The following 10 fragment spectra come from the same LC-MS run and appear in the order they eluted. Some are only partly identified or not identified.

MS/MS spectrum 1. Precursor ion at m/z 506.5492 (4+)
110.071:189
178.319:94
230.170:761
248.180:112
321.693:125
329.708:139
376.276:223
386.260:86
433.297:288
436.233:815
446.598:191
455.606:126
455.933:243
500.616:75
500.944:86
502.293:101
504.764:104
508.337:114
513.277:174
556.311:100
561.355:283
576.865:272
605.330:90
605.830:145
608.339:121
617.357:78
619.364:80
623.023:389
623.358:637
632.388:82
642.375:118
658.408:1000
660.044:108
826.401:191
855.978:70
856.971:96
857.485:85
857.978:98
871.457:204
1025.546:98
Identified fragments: immonium H at 110.071, cleaved tag at 230.170, y4++ at 329.708, y1 at 376.276, y2 at 433.297, b8++ at 436.233, b10+++ at 455.933, precursor-NH3++++ at 502.293, b9++ at 504.764, y5++ at 508.337, y3 at 561.355, y6++ at 576.865, y4 at 658.408, b8 at 871.457
Interpretation: (tmt)-GGR(me2)GGGGDHK(tmt)PQGK(tmt)
Estimated confidence: moderate, 80%
Not ruled out: something else, very weak, 20%

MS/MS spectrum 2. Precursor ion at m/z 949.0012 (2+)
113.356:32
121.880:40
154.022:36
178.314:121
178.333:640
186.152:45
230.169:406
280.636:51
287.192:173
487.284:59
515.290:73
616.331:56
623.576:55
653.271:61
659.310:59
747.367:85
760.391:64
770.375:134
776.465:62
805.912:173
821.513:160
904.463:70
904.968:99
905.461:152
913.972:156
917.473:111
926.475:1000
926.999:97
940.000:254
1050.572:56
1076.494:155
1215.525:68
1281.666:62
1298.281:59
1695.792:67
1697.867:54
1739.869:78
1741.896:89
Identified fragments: cleaved tag at 230.169, b1 at 287.192, a3 at 487.284, b3 at 515.290, b4 at 616.331, b6 at 760.391, y14++ at 805.912, y5 at 821.513, precursor-H2O++ at 940.000, y8 at 1050.572, b10 at 1076.494, y11 at 1281.666
Interpretation: (tmt)-GPMTGSSGGDR(me2)GGFK(tmt)
Estimated confidence: very weak, 35%
Not ruled out: something else, moderate, 65%

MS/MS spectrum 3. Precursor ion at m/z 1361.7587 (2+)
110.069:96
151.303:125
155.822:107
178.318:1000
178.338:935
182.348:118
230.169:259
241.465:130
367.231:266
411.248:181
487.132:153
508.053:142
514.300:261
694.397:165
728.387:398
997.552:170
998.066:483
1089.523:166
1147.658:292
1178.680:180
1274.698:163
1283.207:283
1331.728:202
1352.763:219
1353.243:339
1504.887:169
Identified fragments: immonium H at 110.069, cleaved tag at 230.169, b1 at 367.231, y3 at 411.248, b2 at 514.300, b4 at 728.387, y15++ at 997.552, b7 at 1089.523, y10 at 1147.658, precursor-NH3++ at 1352.763, y11 at 1504.887
Interpretation: (tmt)-HFVDSHHQK(tmt)PVNAIIEHVR at M+1
Estimated confidence: strong, 90%
Not ruled out: none
Modified residues: a TMT 6/10/11-plex tag on the N-terminus and a TMT 6/10/11-plex tag on K9
Molecular formula: C117[13C]8H195N35[15N]2O31
Share of listed intensity explained: 35%

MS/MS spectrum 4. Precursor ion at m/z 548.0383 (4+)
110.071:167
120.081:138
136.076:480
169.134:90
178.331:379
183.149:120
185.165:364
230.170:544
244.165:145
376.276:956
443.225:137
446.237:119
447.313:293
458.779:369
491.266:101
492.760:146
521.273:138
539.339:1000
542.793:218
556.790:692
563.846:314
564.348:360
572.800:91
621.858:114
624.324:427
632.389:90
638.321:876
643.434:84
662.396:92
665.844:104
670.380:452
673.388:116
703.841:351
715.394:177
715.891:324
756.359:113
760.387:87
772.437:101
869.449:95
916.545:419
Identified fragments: immonium H at 110.071, immonium Y at 136.076, cleaved tag at 230.170, y1 at 376.276, b6++ at 443.225, b7++ at 492.760, b8++ at 521.273, y2 at 539.339, b9++ at 556.790, b10++ at 638.321, y3 at 670.380, b11++ at 703.841, b12++ at 760.387
Interpretation: MSGK(tmt)HDVGAYMLMYK(tmt)
Estimated confidence: very strong, 99%
Not ruled out: none
Modified residues: a TMT 6/10/11-plex tag on K4 and a TMT 6/10/11-plex tag on K15
Molecular formula: C92[13C]8H159N21[15N]2O25S3
Share of listed intensity explained: 53%

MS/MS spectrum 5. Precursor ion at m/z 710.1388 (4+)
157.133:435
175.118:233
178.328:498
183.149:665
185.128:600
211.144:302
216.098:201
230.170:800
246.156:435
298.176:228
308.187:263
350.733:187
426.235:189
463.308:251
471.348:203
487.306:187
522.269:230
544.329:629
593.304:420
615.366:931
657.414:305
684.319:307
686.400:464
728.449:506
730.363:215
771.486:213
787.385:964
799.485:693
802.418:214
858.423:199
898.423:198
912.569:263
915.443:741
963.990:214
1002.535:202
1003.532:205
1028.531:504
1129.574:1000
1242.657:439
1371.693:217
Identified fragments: a2 at 157.133, y1 at 175.118, int IP-CO at 183.149, b2 at 185.128, int IP at 211.144, int SQ at 216.098, cleaved tag at 230.170, y2 at 246.156, int PLS at 298.176, int PLSQ at 426.235, int K(tmt)I at 471.348, int EK(tmt) at 487.306, y4 at 522.269, int GEK(tmt) at 544.329, y5 at 593.304, int AGEK(tmt) at 615.366, int GEK(tmt)I at 657.414, int PLSQEE at 684.319, y6 at 730.363, y7 at 787.385, b6 at 799.485, y15++ at 858.423, y8-NH3 at 898.423, b7 at 912.569, y8 at 915.443, y9 at 1028.531, y10 at 1129.574, y11 at 1242.657, y12 at 1371.693
Interpretation: IAAGEK(tmt)IPLSQEEITLQGHAFEAR
Estimated confidence: very strong, 99%
Not ruled out: none
Modified residues: a TMT 6/10/11-plex tag on K6
Molecular formula: C123[13C]4H206N33[15N]O39
Share of listed intensity explained: 80%

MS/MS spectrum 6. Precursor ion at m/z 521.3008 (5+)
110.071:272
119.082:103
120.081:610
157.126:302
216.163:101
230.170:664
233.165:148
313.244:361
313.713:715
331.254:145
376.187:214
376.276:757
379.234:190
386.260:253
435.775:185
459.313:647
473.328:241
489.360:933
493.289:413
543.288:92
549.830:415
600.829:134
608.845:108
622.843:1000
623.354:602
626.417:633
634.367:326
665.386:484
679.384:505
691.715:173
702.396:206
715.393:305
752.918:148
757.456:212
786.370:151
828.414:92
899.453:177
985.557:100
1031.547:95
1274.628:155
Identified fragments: immonium H at 110.071, immonium F at 120.081, cleaved tag at 230.170, y3++ at 313.713, int FLD at 376.187, y1 at 376.276, y4++ at 379.234, y5++ at 435.775, b2 at 459.313, y2 at 489.360, y6++ at 493.289, y7++ at 549.830, b10++ at 622.843, y3 at 626.417, y14+++ at 634.367, b11++ at 679.384, y16+++ at 691.715, b5 at 702.396, y17+++ at 715.393, b12++ at 752.918, y4 at 757.456
Interpretation: TK(tmt)AGDLRDTGIFLDLMHLK(tmt)
Estimated confidence: very strong, 99%
Not ruled out: none
Modified residues: a TMT 6/10/11-plex tag on K2 and a TMT 6/10/11-plex tag on K19
Molecular formula: C111[13C]8H198N28[15N]2O32S
Share of listed intensity explained: 71%

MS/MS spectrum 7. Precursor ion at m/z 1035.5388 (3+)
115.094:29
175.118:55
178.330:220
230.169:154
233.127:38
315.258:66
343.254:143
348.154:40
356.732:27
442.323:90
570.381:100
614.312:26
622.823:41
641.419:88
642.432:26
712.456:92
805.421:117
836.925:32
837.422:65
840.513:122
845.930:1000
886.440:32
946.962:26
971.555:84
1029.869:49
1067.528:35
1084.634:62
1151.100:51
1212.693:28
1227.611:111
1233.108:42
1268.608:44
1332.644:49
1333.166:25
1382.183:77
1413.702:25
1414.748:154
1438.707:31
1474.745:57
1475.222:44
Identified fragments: y1 at 175.118, cleaved tag at 230.169, a1 at 315.258, b1 at 343.254, int PYS at 348.154, b2 at 442.323, b3 at 570.381, y11-NH3++ at 614.312, y11++ at 622.823, b4 at 641.419, b5 at 712.456, y7 at 805.421, y15-H2O++ at 836.925, y15-NH3++ at 837.422, b6 at 840.513, y15++ at 845.930, y17++ at 946.962, b7 at 971.555, precursor-NH3+++ at 1029.869, y19++ at 1067.528, b8 at 1084.634, b9 at 1212.693, y11-NH3 at 1227.611, y13-NH3 at 1413.702, b11 at 1414.748
Interpretation: (tmt)-LVQAAQMLQSDPYSVPARDYLID(-h2o)GSR
Estimated confidence: weak, 60%
Not ruled out: (tmt)-LVQAAQMLQSDPYSVPARDYLIDGS(-h2o)R, very weak, 20%; something else, very weak, 20%

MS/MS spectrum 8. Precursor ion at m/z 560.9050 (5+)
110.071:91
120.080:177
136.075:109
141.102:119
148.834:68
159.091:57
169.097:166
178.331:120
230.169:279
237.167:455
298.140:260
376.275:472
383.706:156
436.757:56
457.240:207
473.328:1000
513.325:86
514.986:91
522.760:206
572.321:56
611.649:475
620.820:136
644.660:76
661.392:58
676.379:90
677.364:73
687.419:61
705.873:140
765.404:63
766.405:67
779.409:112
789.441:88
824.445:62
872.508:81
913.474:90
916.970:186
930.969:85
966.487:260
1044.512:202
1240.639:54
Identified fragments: immonium H at 110.071, immonium F at 120.080, immonium Y at 136.075, int AP-CO at 141.102, int AP at 169.097, cleaved tag at 230.169, y2++ at 237.167, int PAE at 298.140, y1 at 376.275, b5++ at 383.706, b6++ at 457.240, y2 at 473.328, b7++ at 522.760, b3 at 572.321, b9++ at 620.820, b10++ at 677.364, b11++ at 705.873, b5 at 766.405, b12++ at 779.409, b6 at 913.474, b15++ at 930.969, b16++ at 966.487, b7 at 1044.512, b9 at 1240.639
Interpretation: (tmt)-LNDGHFMPVLGFGT(-h2o)YAPAEVPK(tmt)
Estimated confidence: strong, 85%
Not ruled out: something else, very weak, 15%
Modified residues: a TMT 6/10/11-plex tag on the N-terminus, dehydration on T14 and a TMT 6/10/11-plex tag on K22
Molecular formula: C126[13C]8H200N28[15N]2O33S
Share of listed intensity explained: 74%

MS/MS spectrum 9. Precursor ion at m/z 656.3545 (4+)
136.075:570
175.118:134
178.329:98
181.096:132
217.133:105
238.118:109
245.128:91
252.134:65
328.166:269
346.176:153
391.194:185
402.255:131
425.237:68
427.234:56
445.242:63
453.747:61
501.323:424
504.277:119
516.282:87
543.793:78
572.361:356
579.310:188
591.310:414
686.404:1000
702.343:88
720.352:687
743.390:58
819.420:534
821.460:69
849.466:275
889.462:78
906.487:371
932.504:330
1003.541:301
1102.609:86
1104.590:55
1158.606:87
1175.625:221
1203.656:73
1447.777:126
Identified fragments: y1 at 175.118, b2 at 402.255, b4 at 572.361, y14-H2O++ at 743.390, b6 at 819.420, b7 at 932.504
Interpretation: (tmt)-TAAVSC(cam)LWALTSSEVLSAEQIR at M+1
Estimated confidence: weak, 50%
Not ruled out: something else, weak, 50%

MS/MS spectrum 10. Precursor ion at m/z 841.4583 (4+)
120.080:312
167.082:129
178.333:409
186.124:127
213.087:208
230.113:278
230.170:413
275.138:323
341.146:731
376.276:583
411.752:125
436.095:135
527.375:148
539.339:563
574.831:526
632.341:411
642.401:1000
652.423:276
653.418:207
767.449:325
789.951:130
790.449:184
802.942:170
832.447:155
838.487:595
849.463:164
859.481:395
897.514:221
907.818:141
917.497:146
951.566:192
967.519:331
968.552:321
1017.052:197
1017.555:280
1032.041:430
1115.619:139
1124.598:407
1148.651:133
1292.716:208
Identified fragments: immonium F at 120.080, int TGA at 230.113, cleaved tag at 230.170, y10++ at 574.831, y11++ at 632.341, y14++ at 802.942, y7-NH3 at 832.447, y7 at 849.463, y15++ at 859.481, y17++ at 967.519, y18++ at 1032.041, y10 at 1148.651
Interpretation: LLADPTGAFGK(tmt)ETDLLLDDSLVSIFGNRR
Estimated confidence: strong, 90%
Not ruled out: none
Modified residues: a TMT 6/10/11-plex tag on K11
Molecular formula: C147[13C]4H245N38[15N]O47
Share of listed intensity explained: 31%

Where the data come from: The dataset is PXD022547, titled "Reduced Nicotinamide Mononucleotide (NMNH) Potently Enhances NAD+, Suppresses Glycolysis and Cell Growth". Taxon: Homo sapiens. Sample conditions: material: cultured cells. For digestion, trypsin was used. Instrument: Orbitrap Fusion Lumos, HCD.